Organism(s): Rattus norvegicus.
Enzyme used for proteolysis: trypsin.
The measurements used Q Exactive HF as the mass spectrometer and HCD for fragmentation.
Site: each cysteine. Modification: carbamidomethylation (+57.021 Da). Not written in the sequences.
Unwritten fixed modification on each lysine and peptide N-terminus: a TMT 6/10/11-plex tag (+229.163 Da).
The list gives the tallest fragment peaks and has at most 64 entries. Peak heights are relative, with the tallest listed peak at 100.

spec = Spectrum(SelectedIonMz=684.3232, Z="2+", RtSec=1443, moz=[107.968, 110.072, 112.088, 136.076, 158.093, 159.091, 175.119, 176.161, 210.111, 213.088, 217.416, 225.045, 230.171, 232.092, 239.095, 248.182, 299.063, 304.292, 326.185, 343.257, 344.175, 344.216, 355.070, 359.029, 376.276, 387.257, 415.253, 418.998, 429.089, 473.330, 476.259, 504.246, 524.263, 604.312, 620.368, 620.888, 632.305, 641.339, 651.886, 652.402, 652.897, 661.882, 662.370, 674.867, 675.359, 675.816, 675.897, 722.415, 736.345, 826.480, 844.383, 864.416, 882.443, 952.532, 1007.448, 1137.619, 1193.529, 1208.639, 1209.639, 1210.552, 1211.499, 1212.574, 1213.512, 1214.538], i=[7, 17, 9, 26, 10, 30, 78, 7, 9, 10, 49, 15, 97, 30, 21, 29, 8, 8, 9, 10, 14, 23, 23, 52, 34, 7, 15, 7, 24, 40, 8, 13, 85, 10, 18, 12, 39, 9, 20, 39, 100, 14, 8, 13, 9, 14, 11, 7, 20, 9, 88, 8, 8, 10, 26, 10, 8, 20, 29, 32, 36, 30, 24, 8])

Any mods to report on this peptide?
Yes, this peptide has deamidation on N5.

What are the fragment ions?
y1 +R = 175.119; y3 +YW = 524.263; y5 +PN[Deamidated] = 736.345; b1 +N = 344.216; b2 +C = 504.246; b3 +Q = 632.305; b5 +PN[Deamidated] = 844.383; b6 +Y = 1007.448; b7 +W = 1193.529; y1-NH3 = 158.093; y2-NH3 = 344.175; a3 = 604.312; prec-NH3²⁺ = 675.816; immonium R-NH3 = 112.088; immonium Y = 136.076; immonium W = 159.091; cleaved tag = 230.171

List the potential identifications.
#1 NCQPN[Deamidated]YWR: almost certain, 99%